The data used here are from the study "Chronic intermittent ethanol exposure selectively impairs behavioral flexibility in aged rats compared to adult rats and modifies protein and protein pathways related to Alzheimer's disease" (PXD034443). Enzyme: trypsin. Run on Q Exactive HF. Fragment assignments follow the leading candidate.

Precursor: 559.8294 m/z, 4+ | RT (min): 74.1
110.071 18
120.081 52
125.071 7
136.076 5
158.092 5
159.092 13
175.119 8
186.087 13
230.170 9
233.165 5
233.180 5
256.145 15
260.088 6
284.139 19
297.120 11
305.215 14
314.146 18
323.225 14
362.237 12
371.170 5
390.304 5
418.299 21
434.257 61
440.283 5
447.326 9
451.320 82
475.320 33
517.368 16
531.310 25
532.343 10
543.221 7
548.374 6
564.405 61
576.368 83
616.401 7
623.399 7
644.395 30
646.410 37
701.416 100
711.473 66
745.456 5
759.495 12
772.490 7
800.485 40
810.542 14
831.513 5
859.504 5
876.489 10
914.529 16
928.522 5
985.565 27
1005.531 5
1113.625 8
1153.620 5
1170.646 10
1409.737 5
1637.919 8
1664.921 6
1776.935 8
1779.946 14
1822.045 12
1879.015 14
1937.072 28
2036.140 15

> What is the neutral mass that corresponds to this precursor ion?
From (m/z − 1.00728) × 4 we get 2235.288 Da.

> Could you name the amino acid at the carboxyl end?
That is lysine (K).

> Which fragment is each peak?
y1 +K[+304.2071]	451.320
y2 +L	564.405
y3 +F	711.473
y4 +V	810.542
b1 +[+304.2071]-E	434.257
b2 +P	531.310
b3 +L	644.395
b4 +G	701.416
b5 +V	800.485
b6 +N	914.529
b7 +A	985.565
b8 +Q	1113.625
b9 +G	1170.646
b9-NH3	1153.620
b11-NH3	1409.737
a3	616.401
a5	772.490
NA-CO internal	158.092
NA internal	186.087
NAQ internal	314.146
NAQG internal	371.170
imm(F)	120.081
tag ion	305.215

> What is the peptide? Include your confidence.
* [+304.2071]-EPLGVNAQGQQVFLK[+304.2071] | 99%

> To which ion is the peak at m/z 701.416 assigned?
The ion b4 gives the peak at m/z 701.416; it corresponds to the first 4 residues (EPLG), charge 1+.

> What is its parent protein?
Cytoplasmic aconitate hydratase (Aco1, Q63270), residues 573 to 587.